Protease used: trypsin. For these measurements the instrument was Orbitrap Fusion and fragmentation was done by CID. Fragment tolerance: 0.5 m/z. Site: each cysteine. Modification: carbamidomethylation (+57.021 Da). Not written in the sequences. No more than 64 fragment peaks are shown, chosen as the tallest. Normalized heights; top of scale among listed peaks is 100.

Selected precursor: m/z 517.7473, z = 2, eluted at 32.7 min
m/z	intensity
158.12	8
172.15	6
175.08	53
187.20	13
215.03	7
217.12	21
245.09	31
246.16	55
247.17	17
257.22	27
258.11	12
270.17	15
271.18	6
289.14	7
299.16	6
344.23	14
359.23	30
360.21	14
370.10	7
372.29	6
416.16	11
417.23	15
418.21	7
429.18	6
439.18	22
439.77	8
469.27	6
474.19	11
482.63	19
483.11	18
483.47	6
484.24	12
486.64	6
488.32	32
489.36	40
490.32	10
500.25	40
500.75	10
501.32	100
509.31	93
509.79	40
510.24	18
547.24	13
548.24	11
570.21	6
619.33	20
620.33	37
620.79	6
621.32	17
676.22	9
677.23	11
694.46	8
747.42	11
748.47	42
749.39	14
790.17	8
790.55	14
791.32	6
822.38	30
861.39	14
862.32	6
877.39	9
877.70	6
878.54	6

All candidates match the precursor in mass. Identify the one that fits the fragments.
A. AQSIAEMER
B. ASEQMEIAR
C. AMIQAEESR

ASEQMEIAR, labeled B. Matched fragment ions of the b and y series: 4 for A, 12 for B and 3 for C.

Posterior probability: 0.99
Fragment ions:
y_1 +R	175.08
y_2 +A	246.16
y_3 +I	359.23
y_4 +E	488.32
y_4^2+	245.09
y_5 +M	619.33
y_6 +Q	747.42
b_4	416.16
b_5 +M	547.24
b_6 +E	676.22
y_1-NH3	158.12
b_3-H2O	270.17